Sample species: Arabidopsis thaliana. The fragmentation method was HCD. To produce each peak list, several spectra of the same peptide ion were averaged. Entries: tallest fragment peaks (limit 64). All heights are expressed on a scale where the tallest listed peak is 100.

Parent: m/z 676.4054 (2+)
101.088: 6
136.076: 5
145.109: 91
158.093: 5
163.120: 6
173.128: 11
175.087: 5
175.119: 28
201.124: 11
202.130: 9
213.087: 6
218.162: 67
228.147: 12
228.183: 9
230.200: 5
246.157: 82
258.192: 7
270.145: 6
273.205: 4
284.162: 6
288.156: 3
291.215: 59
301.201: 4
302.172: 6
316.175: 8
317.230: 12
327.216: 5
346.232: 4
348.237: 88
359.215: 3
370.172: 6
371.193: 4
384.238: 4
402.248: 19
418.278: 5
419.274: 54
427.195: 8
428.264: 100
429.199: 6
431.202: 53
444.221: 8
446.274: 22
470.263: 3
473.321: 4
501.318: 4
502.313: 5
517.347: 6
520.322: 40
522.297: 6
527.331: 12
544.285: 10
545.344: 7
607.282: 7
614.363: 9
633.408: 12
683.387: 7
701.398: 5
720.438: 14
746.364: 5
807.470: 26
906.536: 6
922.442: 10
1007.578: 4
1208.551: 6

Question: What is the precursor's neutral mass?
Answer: 1350.796 Da = 2 × (m/z − 1.00728).

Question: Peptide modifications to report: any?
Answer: Yes, as follows: an iTRAQ 4-plex tag on the N-terminus and an iTRAQ 4-plex tag on K11.

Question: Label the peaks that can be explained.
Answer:
* 428.264 = b3-18
* 145.109 = tag ion
* 348.237 = y2
* 246.157 = b1
* 218.162 = a1
* 291.215 = y1
* 419.274 = y3
* 520.322 = y4
* 807.470 = y7
* 446.274 = b3
* 402.248 = y3-17
* 720.438 = y6
* 633.408 = y5
* 317.230 = a2
* 527.331 = b4-18
* 173.128 = internal VT-28
* 201.124 = internal VT
* 614.363 = b5-18
* 545.344 = b4
* 284.162 = internal SLT-18
* 517.347 = a4
* 270.145 = internal TVS-18
* 906.536 = y8
* 302.172 = internal SLT
* 418.278 = a3
* 502.313 = y4-18
* 327.216 = b2-18
* 701.398 = b6-18
* 1007.578 = y9
* 273.205 = y1-18
* 288.156 = internal TVS

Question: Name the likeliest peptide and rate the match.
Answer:
1) [+144.1021]-TVTVSSLTAGK[+144.1021] | high